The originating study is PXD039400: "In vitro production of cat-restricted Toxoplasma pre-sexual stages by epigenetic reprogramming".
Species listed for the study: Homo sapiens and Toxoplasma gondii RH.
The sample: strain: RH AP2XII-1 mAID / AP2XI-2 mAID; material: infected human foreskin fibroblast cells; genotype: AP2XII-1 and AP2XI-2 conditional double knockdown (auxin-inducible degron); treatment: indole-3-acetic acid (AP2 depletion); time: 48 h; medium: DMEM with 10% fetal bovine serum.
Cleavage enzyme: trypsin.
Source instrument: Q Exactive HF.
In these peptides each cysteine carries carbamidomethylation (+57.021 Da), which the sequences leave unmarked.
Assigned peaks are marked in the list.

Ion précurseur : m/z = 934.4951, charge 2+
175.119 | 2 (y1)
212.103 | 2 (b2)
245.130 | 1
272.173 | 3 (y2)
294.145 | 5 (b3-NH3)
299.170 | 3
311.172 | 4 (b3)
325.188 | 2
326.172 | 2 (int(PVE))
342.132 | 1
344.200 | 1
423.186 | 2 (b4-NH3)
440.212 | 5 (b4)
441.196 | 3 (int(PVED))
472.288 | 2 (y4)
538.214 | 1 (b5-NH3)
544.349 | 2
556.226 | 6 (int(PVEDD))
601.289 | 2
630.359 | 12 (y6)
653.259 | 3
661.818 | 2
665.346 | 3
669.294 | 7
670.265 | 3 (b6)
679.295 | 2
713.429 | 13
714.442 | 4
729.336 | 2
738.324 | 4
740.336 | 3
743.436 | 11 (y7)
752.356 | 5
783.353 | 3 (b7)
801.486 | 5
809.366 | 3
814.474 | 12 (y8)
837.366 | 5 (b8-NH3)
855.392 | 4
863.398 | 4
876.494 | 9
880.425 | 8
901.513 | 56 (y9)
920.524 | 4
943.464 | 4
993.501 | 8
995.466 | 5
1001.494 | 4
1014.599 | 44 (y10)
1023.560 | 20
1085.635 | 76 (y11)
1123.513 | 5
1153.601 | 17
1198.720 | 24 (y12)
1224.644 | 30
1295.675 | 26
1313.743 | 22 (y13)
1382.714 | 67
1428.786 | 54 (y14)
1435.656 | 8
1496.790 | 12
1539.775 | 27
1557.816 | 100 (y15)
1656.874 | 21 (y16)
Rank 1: NPVEDDLALSALGTSLPR (confident, 99%)
Monoisotopic mass: 1866.9687 Da
Matched intensity: 59%
Bond coverage: 14 of 17
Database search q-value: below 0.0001
Measured neutral mass: 1866.976 Da
Residues the ladder does not order: N1-P2, G13-T14, S15-L16